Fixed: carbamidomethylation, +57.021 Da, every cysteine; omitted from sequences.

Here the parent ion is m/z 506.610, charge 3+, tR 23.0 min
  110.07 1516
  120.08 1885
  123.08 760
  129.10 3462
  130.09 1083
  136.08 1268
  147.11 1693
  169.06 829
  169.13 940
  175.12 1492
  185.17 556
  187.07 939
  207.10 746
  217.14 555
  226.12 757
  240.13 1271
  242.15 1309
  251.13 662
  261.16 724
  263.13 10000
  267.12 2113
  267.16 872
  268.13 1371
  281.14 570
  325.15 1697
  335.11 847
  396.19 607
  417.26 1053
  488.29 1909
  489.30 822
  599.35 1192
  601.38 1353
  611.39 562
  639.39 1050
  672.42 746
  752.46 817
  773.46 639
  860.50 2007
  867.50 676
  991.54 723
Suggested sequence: EGVGALMSTAIAGGRK
Confidence: 99%
Monoisotopic mass: 1516.8032 Da
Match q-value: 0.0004
Organism: Nitrospira moscoviensis
Neutral mass: 1516.808 Da
Residues the ladder does not order: E1-G2, V3-L6, G13-R15
Annotation: 129.10 (y1-H2O), 130.09 (y1-NH3), 147.11 (y1), 169.06 (b2-H2O), 187.07 (b2), 242.15 (int GAL), 268.13 (b3-H2O), 325.15 (b4-H2O), 396.19 (b5-H2O), 417.26 (y4), 488.29 (y5), 601.38 (y6), 672.42 (y7), 773.46 (y8), 860.50 (y9), 991.54 (y10)

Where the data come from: Sample source (organism): Nitrospira moscoviensis. The peptides result from digestion with trypsin. Recorded on Q Exactive.